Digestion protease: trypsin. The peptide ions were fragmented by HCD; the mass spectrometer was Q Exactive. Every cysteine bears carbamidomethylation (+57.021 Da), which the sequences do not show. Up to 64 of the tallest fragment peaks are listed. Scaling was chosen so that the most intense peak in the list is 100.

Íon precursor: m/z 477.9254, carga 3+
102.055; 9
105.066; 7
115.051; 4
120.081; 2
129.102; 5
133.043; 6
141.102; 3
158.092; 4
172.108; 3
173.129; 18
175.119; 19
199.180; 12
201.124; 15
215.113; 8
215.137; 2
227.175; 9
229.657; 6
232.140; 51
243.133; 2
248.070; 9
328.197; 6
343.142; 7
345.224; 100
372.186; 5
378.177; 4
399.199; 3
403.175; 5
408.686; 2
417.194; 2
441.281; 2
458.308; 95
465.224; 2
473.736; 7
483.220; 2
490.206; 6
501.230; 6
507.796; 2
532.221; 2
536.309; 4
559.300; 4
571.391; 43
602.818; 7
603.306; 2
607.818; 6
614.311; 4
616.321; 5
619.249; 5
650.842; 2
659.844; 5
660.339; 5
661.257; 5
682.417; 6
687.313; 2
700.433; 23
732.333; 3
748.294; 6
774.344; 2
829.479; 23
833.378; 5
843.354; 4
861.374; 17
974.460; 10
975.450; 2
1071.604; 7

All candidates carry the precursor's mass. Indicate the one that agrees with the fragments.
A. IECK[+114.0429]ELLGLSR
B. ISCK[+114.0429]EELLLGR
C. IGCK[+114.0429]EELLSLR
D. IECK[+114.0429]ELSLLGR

Answer: B
Per candidate, the matched b and y ions number 4 for A, 16 for B, 2 for C and 9 for D.

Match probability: 99%
Annotation:
imm. E 102.055
imm. C(cam) 133.043
y1-NH3 158.092
a2 173.129
y1 175.119
internal LL-CO 199.180
b2 201.124
y2-NH3 215.113
internal EL-CO 215.137
internal LL 227.175
y4++ 229.657
y2 232.140
internal EL 243.133
internal SC 248.070
y3-NH3 328.197
b3-H2O 343.142
y3 345.224
internal K[+114.0429]E 372.186
internal CK[+114.0429] 403.175
y4-NH3 441.281
y4 458.308
internal K[+114.0429]EE-H2O 483.220
internal SCK[+114.0429] 490.206
internal K[+114.0429]EE 501.230
internal CK[+114.0429]E 532.221
y8++ 536.309
y5 571.391
y9-NH3++ 607.818
internal K[+114.0429]EEL 614.311
y9++ 616.321
internal SCK[+114.0429]E 619.249
y10-H2O++ 650.842
y10++ 659.844
y10++ iso1 660.339
internal CK[+114.0429]EE 661.257
y6-H2O 682.417
y6 700.433
b5 732.333
y7 829.479
a6 833.378
b6 861.374
b7 974.460
y8 1071.604